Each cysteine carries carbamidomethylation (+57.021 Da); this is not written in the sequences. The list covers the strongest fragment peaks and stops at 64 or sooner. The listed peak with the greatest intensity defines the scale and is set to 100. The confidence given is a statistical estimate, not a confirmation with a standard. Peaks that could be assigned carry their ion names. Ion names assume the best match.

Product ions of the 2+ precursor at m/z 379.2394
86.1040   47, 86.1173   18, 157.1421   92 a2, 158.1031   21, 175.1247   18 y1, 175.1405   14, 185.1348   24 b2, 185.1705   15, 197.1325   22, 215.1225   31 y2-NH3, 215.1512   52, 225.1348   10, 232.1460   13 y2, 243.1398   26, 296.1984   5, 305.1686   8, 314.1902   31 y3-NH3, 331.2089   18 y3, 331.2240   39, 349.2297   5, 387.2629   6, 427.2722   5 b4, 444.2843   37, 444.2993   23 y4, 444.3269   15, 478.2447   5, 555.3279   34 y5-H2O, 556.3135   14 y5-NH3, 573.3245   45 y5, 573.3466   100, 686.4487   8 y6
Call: ALELVGR
P(correct): 99%
Precursor error: +19.6 ppm; Matched intensity: 44%; Bonds covered: 6 of 6; Source protein: Glycine--tRNA ligase beta subunit (glyS, A0ABD6QZ72); Location: 399-405; Species: Helicobacter pylori

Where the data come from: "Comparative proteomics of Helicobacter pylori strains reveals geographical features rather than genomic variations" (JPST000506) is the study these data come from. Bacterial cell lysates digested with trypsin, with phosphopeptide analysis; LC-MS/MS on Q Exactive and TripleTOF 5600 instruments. Conditions of this sample: organism: Helicobacter pylori. Proteins were proteolysed with trypsin.